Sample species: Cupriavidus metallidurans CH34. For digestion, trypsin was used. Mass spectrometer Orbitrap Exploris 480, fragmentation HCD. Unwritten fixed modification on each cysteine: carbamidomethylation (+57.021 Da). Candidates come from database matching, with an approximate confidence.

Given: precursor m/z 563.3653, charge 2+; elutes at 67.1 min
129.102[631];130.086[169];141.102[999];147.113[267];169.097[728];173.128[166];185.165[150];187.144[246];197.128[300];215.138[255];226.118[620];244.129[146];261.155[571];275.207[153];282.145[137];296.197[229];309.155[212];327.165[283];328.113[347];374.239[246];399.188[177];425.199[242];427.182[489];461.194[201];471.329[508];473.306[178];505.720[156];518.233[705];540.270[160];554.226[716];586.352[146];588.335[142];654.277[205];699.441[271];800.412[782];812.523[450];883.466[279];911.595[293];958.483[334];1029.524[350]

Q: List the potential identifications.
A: LTVLIDPVKK
Estimated confidence: confident, 99%
Other candidates: none close

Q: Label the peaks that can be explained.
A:
147.113 y1+
275.207 y2+
471.329 y4+
586.352 y5+
699.441 y6+
812.523 y7+
911.595 y8+
215.138 b2+
129.102 y1-H2O+
130.086 y1-NH3+
197.128 b2-H2O+
296.197 b3-H2O+
187.144 a2+

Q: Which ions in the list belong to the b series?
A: b2.

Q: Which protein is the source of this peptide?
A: Transcriptional regulator CopG family (Rmet_4665, Q1LE99), residues 21 to 30.